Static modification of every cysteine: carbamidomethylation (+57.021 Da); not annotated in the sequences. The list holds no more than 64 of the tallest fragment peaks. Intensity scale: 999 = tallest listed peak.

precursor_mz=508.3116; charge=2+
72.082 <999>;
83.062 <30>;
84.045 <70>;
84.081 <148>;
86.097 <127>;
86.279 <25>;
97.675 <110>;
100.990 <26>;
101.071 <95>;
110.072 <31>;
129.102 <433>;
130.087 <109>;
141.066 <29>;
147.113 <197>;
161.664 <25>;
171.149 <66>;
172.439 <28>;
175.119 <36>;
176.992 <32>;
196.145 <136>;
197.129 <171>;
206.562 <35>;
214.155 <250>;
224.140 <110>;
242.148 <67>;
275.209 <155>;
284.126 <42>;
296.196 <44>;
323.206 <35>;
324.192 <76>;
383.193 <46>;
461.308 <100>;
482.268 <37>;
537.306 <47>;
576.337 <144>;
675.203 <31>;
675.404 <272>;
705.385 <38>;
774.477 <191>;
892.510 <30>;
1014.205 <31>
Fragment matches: 147.113 = y1 +K, 275.209 = y2 +K, 461.308 = y4 +SV, 576.337 = y5 +D, 675.404 = y6 +V, 774.477 = y7 +V, 242.148 = b2 +QL, 129.102 = y1-H2O, 130.087 = y1-NH3, 224.140 = b2-H2O, 323.206 = b3-H2O, 324.192 = b3-NH3, 537.306 = b5-H2O, 101.071 = a1, 214.155 = a2, 72.082 = imm. V, 84.045 = imm. Q-NH3, 84.081 = imm. K-NH3, 86.097 = imm. L/I
Match: QLVVDSVKK 99%
Formula: C45H82N12O14
Error: +1.3 ppm
Explained intensity: 77%
Bonds covered: 6 of 8
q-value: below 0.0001
Observed mass: 1014.609 Da

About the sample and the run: Species listed for the study: Leishmania tarentolae and Trypanosoma cruzi cruzi. Enzyme used for proteolysis: trypsin. Instrument = Q Exactive; fragmentation = HCD.